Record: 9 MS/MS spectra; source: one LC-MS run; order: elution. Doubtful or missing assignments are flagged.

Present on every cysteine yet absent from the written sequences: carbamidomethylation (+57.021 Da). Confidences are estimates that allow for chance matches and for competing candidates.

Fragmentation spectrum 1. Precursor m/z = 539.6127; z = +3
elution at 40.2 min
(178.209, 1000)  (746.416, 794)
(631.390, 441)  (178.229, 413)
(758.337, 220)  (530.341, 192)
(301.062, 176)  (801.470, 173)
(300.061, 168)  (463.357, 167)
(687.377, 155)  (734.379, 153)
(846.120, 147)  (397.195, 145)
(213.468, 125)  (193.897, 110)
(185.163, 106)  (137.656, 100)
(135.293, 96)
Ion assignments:
mz,ion
530.341,y3 +LK[GG]R
631.390,y4 +T
746.416,y5 +D
687.377,y10++
758.337,b6
Top candidate: NEKEQELDTLK[GG]R (90%)
Precursor mass error: -0.2 ppm
Matched intensity: 37%
Bond coverage: 5 of 11
Measured neutral mass: 1615.816 Da
Order not fixed by the main ion series: N1-E2, K3-E6, L10-R12

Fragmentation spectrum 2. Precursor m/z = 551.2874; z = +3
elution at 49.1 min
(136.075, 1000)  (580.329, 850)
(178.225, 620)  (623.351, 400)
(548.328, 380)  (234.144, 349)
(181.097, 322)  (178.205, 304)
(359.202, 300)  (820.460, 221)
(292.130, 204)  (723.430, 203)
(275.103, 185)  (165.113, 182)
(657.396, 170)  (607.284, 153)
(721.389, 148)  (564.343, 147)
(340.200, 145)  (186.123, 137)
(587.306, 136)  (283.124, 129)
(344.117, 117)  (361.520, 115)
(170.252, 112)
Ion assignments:
mz,ion
234.144,y2 +SK
721.389,y6
820.460,y7 +V
580.329,y9++ +PK[GG]
292.130,b2 +YQ
165.113,y3-H2O++
657.396,y6-CH4SO
548.328,y9-CH4SO++
275.103,b2-NH3
340.200,internal-PK[GG]
136.075,imm. Y
Top candidate: YQSNPK[GG]VM[Oxidation]NLISK (90%)
Precursor mass error: +0.3 ppm
Matched intensity: 55%
Bond coverage: 5 of 12
Measured neutral mass: 1650.840 Da
Order not fixed by the main ion series: Y1-Q2, S3-N4, P5-K6, M8-I11, S12-K13

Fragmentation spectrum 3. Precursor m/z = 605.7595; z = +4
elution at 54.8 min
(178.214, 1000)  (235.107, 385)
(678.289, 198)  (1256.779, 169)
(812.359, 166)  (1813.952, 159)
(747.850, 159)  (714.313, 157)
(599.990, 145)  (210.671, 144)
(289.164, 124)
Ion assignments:
mz,ion
289.164,y2 +NR
678.289,y5 +EEM
747.850,y11++
812.359,y12++ +E
235.107,a2
Top candidate: DFQYNEEEMKADK[GG]EEMNR (35%); DFQYNEEEMK[GG]ADKEEMNR (25%)
The site of the modification is ambiguous.
Measured neutral mass: 2419.009 Da

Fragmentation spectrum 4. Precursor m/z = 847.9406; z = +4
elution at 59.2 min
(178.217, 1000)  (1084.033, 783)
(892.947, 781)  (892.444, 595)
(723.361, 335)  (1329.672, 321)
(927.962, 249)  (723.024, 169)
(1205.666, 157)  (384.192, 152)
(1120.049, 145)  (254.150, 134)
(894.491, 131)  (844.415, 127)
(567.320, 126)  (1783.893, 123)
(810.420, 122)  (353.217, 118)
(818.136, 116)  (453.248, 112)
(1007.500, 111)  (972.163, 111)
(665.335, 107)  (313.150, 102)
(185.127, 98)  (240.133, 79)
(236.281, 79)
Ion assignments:
mz,ion
1329.672,y11
665.335,y11++
1783.893,y17
892.444,y17++
927.962,y18++ +A
1084.033,y22++
723.024,y22+++
185.127,b2 +LA
254.150,b3-H2O
353.217,b4-H2O
240.133,internal-AAP
313.150,internal-APGS
453.248,internal-PAGGAV
723.361,y22+++ isotope
892.947,y17++ isotope
Top candidate: LASVPAGGAVAVSAAPGSAAPAAGSAPAAAEEK[GG]KDEK (30%); LASVPAGGAVAVSAAPGSAAPAAGSAPAAAEEKK[GG]DEK (25%)
The site of the modification is ambiguous.
Measured neutral mass: 3387.733 Da

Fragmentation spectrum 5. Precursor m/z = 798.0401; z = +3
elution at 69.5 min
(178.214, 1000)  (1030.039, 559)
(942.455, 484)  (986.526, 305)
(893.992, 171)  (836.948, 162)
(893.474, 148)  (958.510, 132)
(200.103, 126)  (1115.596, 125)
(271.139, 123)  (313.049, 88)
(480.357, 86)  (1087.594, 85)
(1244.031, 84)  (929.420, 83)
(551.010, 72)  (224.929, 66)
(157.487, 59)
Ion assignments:
mz,ion
942.455,y8
200.103,b2 +AQ
271.139,b3 +A
929.420,b14++
Top candidate: AQAWCYSK[GG]NNIPYFETSAK (60%)
Measured neutral mass: 2391.098 Da

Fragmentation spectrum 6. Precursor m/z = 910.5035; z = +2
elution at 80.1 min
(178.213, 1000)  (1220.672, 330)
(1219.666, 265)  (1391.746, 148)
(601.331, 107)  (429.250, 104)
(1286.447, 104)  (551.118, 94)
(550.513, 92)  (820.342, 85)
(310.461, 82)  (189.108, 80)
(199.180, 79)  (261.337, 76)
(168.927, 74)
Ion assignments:
mz,ion
1219.666,y10
1391.746,y12 +TA
429.250,b3 +SK[GG]V
601.331,b5 +TA
1220.672,y10 isotope
Top candidate: SK[GG]VTAPLECSFLLLK (60%)
Measured neutral mass: 1818.992 Da

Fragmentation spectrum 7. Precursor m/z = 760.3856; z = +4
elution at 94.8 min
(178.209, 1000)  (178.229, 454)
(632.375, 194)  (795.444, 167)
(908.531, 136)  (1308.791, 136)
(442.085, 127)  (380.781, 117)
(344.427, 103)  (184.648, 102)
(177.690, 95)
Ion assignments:
mz,ion
632.375,y5
795.444,y6 +Y
908.531,y7 +L
Top candidate: MKFDIFEDYASPTTAAQTLLYTAAK[GG]K (55%)
Measured neutral mass: 3037.513 Da

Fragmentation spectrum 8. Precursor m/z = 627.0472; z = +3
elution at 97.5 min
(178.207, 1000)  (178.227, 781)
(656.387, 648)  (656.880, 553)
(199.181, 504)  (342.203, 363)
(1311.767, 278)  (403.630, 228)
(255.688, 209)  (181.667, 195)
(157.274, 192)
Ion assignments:
mz,ion
1311.767,y11
656.387,y11++
342.203,b3 +IID
199.181,a2
Top candidate: IIDLLPK[GG]VEVALSNIK (40%); IIDLLPKVEVALSNIK[GG] (15%)
The site of the modification is ambiguous.
Measured neutral mass: 1878.120 Da

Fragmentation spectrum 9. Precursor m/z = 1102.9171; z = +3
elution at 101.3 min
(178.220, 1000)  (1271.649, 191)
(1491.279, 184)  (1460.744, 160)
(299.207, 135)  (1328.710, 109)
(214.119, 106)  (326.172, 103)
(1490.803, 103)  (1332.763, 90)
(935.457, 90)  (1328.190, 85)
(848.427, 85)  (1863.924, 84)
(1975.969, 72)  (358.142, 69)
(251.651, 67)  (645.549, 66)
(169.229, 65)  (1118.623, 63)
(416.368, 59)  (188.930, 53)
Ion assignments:
mz,ion
848.427,y7
935.457,y8 +S
1460.744,y12
1975.969,y16
1271.649,y21++
1328.190,y22++ +L
214.119,b3 +VGG
326.172,internal-PEV
Top candidate: VGGIPEVLPENLIILCEPSVK[GG]SLCEGLEK (90%)
Precursor mass error: +1.3 ppm
Matched intensity: 29%
Bond coverage: 7 of 28
Measured neutral mass: 3305.729 Da
Order not fixed by the main ion series: V1-G3, I4-V7, P9-I13, I14-E17, P18-K21, L23-K29

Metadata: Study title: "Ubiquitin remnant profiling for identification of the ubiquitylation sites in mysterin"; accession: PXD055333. The sample comes from Homo sapiens. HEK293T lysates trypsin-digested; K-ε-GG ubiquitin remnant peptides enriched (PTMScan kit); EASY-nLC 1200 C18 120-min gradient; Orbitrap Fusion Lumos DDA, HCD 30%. Conditions of this sample: strain: HEK293T; material: cells; genotype: mysterin ATPase mutant (K2426A/K2775A) overexpression; extract: K-ε-GG ubiquitin remnant peptide enrichment. For digestion, trypsin was used. Which instrument and fragmentation? Orbitrap Fusion Lumos and HCD.